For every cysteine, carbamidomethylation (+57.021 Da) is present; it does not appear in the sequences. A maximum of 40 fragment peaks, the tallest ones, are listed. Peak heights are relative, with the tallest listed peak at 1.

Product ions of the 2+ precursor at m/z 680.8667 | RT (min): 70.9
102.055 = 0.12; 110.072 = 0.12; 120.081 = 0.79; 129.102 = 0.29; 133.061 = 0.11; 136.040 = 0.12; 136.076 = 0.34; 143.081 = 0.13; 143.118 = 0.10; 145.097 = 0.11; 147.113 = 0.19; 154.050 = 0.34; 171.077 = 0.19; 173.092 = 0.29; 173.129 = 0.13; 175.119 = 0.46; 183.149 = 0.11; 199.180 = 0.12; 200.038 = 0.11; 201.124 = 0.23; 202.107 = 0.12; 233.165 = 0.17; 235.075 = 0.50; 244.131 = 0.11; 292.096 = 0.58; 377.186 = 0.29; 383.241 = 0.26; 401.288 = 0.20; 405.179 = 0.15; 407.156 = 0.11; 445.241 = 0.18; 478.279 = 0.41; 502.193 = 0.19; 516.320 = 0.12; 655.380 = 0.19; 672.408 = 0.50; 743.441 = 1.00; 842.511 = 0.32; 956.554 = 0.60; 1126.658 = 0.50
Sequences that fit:
1. AM[Dioxidation]GLNVAGVDLLR: 90%
PTMs: dioxidation on M2
Calculated monoisotopic mass: 1359.7180 Da
Bond coverage: 9 of 12
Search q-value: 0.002
Residues the ladder does not order: A1-M2, G8-V9
Peaks accounted for:
ion	m/z
y1	175.119
b2	235.075
b3	292.096
a4	377.186
y3	401.288
b4	405.179
b5-NH3	502.193
y4	516.320
y6-NH3	655.380
y6	672.408
y7	743.441
y8	842.511
y9	956.554
y11	1126.658

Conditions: The enzyme used for digestion was trypsin. Instrument used: Q Exactive HF-X. Fragmentation used: HCD.